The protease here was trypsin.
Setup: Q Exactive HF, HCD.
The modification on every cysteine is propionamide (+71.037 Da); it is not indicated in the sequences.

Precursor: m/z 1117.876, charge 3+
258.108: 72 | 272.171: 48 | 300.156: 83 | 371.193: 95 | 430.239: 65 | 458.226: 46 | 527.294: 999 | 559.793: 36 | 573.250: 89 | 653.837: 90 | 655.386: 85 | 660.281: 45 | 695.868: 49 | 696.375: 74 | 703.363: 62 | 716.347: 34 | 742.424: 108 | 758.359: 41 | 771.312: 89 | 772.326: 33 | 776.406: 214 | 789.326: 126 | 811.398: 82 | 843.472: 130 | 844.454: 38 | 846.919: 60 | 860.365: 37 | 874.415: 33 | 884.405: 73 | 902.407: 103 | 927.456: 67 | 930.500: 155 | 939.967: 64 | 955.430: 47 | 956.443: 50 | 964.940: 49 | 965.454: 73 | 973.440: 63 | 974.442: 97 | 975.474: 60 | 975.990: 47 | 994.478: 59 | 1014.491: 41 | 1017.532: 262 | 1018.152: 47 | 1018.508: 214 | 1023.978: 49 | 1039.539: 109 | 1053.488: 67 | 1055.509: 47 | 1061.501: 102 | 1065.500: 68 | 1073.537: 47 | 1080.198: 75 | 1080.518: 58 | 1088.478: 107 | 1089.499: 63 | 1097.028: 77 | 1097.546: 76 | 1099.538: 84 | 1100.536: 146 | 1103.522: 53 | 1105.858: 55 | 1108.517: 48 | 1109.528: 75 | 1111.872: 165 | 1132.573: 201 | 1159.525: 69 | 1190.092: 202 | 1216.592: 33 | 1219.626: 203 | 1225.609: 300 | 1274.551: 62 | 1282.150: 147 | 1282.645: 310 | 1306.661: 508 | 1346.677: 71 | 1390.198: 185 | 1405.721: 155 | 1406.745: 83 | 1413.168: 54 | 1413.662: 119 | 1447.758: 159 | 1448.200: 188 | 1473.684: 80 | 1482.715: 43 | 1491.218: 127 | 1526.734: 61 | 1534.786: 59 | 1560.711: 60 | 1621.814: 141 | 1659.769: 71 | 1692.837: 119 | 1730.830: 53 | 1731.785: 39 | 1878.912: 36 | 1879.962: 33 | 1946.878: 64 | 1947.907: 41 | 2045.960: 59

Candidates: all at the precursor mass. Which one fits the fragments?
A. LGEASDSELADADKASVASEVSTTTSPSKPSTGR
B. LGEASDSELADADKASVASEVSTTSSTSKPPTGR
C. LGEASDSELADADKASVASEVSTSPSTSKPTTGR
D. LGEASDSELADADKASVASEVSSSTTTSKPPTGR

B

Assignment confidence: near certain, 99%
Identified fragments:
258.11 → int GEA
300.16 → b3
371.19 → b4
430.24 → y4
458.23 → b5
527.29 → y5
559.79 → y11^2+
573.25 → b6
653.84 → y13^2+
655.39 → y6
660.28 → b7
703.36 → y14^2+
742.42 → y7
771.31 → b8-H2O
772.33 → b16-NH3^2+
789.33 → b8
811.40 → y16^2+
843.47 → y8
846.92 → y17^2+
874.42 → a9
884.41 → b9-H2O
902.41 → b9
930.50 → y9
939.97 → y19^2+
955.43 → b10-H2O
964.94 → b20-H2O^2+
973.44 → b10
975.47 → y20^2+
1014.49 → b21-H2O^2+
1017.53 → y10
1018.15 → y31^3+
1039.54 → y21^2+
1088.48 → b11
1108.52 → b23-H2O^2+
1111.87 → p-H2O^3+
1132.57 → y23^2+
1159.53 → b12
1190.09 → y24^2+
1216.59 → y25-H2O^2+
1219.63 → y12
1225.61 → y25^2+
1274.55 → b13
1282.15 → y26^2+
1282.65 → y26^2+ iso1
1306.66 → y13
1346.68 → y27^2+
1390.20 → y28^2+
1405.72 → y14
1413.17 → b29^2+
1413.66 → b29^2+ iso1
1473.68 → b15
1482.72 → y30-NH3^2+
1491.22 → y30^2+
1526.73 → y31^2+
1534.79 → y15
1560.71 → b16
1621.81 → y16
1659.77 → b17
1692.84 → y17
1730.83 → b18
1878.91 → y19
1946.88 → b20
2045.96 → b21